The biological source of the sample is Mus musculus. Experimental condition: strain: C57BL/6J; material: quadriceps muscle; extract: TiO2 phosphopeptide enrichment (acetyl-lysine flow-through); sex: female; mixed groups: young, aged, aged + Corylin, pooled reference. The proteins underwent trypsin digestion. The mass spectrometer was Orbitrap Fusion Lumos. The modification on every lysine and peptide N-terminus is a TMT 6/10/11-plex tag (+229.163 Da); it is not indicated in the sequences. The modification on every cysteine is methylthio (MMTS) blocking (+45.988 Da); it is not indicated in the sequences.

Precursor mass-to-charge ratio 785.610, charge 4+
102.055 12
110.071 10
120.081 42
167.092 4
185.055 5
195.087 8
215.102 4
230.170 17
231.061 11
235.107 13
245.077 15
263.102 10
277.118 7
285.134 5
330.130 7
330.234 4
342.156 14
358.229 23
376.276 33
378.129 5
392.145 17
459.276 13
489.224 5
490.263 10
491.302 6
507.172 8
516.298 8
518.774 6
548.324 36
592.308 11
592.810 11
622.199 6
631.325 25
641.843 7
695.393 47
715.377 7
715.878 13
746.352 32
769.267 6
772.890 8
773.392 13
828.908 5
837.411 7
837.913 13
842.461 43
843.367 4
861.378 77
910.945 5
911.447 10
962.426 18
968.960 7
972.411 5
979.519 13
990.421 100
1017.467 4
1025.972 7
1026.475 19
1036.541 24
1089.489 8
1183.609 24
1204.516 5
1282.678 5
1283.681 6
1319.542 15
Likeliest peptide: QTGDDDEVDDFEDFVFGHFFGDK (99%)
PTMs: only the fixed ones; Matched intensity: 94%; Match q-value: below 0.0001; Protein's organism: Mus musculus; Neutral mass: 3138.411 Da; Order taken from the database: none
What each peak is: 102.055 = imm. E, 110.071 = imm. H, 120.081 = imm. F, 167.092 = int GH-CO, 195.087 = int GH, 215.102 = int VD, 230.170 = intact tag, 231.061 = int DD, 235.107 = int DF-CO, 245.077 = int DE, 263.102 = int DF, 277.118 = int FE, 285.134 = int HF, 330.130 = int VDD, 330.234 = a1, 342.156 = int FGH, 358.229 = b1, 376.276 = y1, 378.129 = int DDF, 392.145 = int DFE, 459.276 = b2, 489.224 = int FGHF, 490.263 = y6++, 491.302 = y2, 507.172 = int DDFE, 516.298 = b3, 518.774 = y7++, 548.324 = y3, 592.308 = y8++, 592.810 = y8++ isotope, 631.325 = b4, 641.843 = y9++, 695.393 = y4, 715.377 = y10++, 746.352 = b5, 772.890 = y11++, 773.392 = y11++ isotope, 837.411 = y12++, 837.913 = y12++ isotope, 842.461 = y5, 843.367 = b6-H2O, 861.378 = b6, 910.945 = y13++, 911.447 = y13++ isotope, 962.426 = a7, 972.411 = b7-H2O, 979.519 = y6, 990.421 = b7, 1017.467 = y15-NH3++, 1025.972 = y15++, 1036.541 = y7, 1089.489 = b8, 1183.609 = y8, 1204.516 = b9, 1282.678 = y9, 1283.681 = y9 isotope, 1319.542 = b10